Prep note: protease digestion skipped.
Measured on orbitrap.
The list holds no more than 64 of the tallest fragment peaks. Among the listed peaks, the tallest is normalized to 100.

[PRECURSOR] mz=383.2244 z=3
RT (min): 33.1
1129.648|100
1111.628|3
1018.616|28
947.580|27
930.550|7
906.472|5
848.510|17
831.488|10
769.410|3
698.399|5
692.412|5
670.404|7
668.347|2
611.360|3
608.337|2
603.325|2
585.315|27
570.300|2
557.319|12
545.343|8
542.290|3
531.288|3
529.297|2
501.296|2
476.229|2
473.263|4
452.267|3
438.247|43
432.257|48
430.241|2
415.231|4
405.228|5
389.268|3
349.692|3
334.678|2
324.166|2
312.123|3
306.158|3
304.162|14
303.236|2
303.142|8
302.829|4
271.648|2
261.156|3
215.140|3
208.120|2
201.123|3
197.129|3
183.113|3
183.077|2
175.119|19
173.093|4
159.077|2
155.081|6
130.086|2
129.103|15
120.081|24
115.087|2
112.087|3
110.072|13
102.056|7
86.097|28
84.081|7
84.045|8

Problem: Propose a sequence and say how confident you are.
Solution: EAVRFIKER
Confidence in the match: 99%

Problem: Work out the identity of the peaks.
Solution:
mz,ion
84.045,imm E-H2O
84.081,imm K-NH3
86.097,imm L/I
102.056,a_1
112.087,imm R-NH3
120.081,imm F
173.093,a_2
175.119,y_1
183.077,b_2-H2O
208.120,y_3-NH3++
304.162,y_2
415.231,y_3-NH3
432.257,y_3
438.247,b_4-H2O
501.296,y_8-NH3++
545.343,y_4
585.315,b_5-H2O
603.325,b_5
692.412,y_5
698.399,b_6-H2O
831.488,y_6-NH3
848.510,y_6
930.550,y_7-NH3
947.580,y_7
1018.616,y_8
Probable second peptide in the scan: EIHNIHVMR, 3+, precursor 383.54. Ions: y_2 306.158, y_3 405.228, y_4 542.290, y_6 769.410, y_7 906.472